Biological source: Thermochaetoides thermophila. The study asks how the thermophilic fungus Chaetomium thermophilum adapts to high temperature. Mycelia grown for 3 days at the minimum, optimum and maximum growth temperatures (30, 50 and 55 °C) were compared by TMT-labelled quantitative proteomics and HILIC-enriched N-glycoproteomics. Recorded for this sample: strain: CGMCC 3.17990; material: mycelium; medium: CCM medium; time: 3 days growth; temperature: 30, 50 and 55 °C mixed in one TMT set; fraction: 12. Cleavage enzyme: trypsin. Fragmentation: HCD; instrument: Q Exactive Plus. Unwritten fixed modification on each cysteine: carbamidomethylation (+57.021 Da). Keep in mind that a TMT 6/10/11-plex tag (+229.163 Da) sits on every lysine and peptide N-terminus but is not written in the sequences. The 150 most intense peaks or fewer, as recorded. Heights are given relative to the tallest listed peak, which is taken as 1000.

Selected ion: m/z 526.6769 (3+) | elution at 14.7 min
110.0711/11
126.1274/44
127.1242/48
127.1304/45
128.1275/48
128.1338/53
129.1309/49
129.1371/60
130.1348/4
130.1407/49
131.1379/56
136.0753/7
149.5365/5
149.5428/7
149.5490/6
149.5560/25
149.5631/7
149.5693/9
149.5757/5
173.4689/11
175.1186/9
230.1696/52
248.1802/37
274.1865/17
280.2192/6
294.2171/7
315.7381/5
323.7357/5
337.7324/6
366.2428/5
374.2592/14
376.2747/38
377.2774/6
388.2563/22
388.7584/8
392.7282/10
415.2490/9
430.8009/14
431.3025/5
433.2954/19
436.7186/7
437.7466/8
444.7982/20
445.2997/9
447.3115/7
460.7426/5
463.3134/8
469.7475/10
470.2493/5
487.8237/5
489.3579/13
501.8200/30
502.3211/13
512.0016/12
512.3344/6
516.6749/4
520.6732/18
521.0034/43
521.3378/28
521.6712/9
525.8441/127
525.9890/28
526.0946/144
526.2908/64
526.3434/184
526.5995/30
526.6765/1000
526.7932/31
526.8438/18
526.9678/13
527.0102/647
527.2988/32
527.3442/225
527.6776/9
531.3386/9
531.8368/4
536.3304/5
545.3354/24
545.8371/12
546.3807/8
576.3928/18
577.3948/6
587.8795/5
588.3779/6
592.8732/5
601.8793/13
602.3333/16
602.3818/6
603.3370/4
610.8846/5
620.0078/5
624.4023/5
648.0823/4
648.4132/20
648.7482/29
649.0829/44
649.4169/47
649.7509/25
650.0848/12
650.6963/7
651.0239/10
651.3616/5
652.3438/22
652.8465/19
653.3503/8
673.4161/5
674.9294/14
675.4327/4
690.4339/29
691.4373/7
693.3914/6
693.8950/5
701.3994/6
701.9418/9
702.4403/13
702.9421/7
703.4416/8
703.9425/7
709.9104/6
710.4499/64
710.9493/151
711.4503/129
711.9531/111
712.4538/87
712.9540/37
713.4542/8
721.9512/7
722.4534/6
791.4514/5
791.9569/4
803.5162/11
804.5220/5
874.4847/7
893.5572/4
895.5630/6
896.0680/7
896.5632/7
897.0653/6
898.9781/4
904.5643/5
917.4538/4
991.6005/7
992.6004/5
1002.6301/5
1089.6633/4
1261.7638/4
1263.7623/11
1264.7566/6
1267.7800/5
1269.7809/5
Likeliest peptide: KSTLNSIK (confidence 0.99)
Modified residues: only the fixed ones
Precursor mass error: -2.0 ppm
Share of listed intensity explained: 40%
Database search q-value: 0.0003
Protein: Putative GTP binding protein (CTHT_0027820, G0S788)
Protein positions: 207-214
Measured neutral mass: 1577.009 Da
Order taken from the database: none
Annotation: 126.1274 [reporter], 127.1242 [reporter], 127.1304 [reporter], 128.1275 [reporter], 128.1338 [reporter], 129.1309 [reporter], 129.1371 [reporter], 130.1348 [reporter], 130.1407 [reporter], 131.1379 [reporter], 230.1696 [whole tag], 294.2171 [b(1)^2], 337.7324 [b(2)^2], 376.2747 [y(1)], 377.2774 [y(1)+i], 388.2563 [b(3)^2], 388.7584 [b(3)^2+i], 444.7982 [b(4)^2], 445.2997 [b(4)^2+i], 489.3579 [y(2)], 501.8200 [b(5)^2], 502.3211 [b(5)^2+i], 520.6732 [parent-H2O^3], 521.0034 [parent-NH3^3], 521.3378 [parent-NH3^3+i], 521.6712 [parent-NH3^3+2i], 526.6765 [parent^3], 536.3304 [b(6)-H2O^2], 545.3354 [b(6)^2], 545.8371 [b(6)^2+i], 576.3928 [y(3)], 577.3948 [y(3)+i], 592.8732 [b(7)-H2O^2], 601.8793 [b(7)^2], 602.3818 [b(7)^2+i], 690.4339 [y(4)], 691.4373 [y(4)+i], 803.5162 [y(5)], 804.5220 [y(5)+i], 904.5643 [y(6)], 991.6005 [y(7)], 992.6004 [y(7)+i], 1002.6301 [b(5)], 1089.6633 [b(6)]